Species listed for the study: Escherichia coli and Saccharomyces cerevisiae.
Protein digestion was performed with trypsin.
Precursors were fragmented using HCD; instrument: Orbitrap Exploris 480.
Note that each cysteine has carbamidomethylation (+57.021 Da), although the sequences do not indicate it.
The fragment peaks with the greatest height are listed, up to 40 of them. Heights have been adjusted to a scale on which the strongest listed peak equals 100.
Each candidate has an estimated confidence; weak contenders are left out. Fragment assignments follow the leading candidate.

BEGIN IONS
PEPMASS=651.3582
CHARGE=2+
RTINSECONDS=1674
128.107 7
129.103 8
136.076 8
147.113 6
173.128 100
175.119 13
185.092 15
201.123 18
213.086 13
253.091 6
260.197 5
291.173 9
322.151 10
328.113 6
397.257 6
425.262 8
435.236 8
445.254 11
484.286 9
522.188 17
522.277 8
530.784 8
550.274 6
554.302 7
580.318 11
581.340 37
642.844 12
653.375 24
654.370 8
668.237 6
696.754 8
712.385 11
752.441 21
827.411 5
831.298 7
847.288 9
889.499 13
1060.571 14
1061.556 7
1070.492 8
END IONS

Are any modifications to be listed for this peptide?
None.

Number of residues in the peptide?
Length: 12 residues.

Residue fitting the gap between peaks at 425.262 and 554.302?
Here the gap is 129.040, a match for glutamate (E) with its residue mass of 129.043.

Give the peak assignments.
{"175.12": "y1 +R", "425.26": "y3 +LH", "554.30": "y4 +E", "653.38": "y5 +V", "752.44": "y6 +V", "889.50": "y7 +H", "445.25": "y7(2+)", "1060.57": "y9 +GN", "530.78": "y9(2+)", "580.32": "y10(2+) +V", "550.27": "b6", "522.28": "y9-NH3(2+)", "642.84": "prec-NH3(2+)"}

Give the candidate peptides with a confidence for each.
AAVGNHVVELHR
Chance of being right: 0.99

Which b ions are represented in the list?
b6.